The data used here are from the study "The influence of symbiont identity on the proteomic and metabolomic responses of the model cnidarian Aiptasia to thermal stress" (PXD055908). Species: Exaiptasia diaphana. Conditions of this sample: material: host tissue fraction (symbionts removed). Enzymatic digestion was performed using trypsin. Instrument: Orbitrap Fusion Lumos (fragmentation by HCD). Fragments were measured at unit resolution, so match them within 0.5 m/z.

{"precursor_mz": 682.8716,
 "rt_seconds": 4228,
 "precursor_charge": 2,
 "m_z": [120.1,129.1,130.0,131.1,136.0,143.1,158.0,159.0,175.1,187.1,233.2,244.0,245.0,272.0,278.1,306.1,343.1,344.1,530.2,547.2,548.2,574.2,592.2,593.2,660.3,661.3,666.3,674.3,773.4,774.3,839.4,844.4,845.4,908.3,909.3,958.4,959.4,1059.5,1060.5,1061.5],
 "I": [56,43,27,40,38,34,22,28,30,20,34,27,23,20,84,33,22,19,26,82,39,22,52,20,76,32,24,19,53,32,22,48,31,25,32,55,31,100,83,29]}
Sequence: [+57.0215]-TFTNAILPFQR
Certainty: medium, 75%
Precursor neutral mass: 1363.729 Da
Annotation: y9 = 1059.5 | a2 = 278.1 | y9+i = 1060.5 | y4 = 547.2 | y5 = 660.3 | immonium F = 120.1 | y8 = 958.4 | y6 = 773.4 | b5 = 592.2 | y7 = 844.4 | a1 = 131.1 | y4+i = 548.2 | b2 = 306.1 | y6+i = 774.3 | y5+i = 661.3 | y7+i = 845.4 | y8+i = 959.4 | y1 = 175.1 | b1 = 159.0 | y4-17 or y9^2 = 530.2 | b5-18 = 574.2 | y1-17 = 158.0 | b5+i = 593.2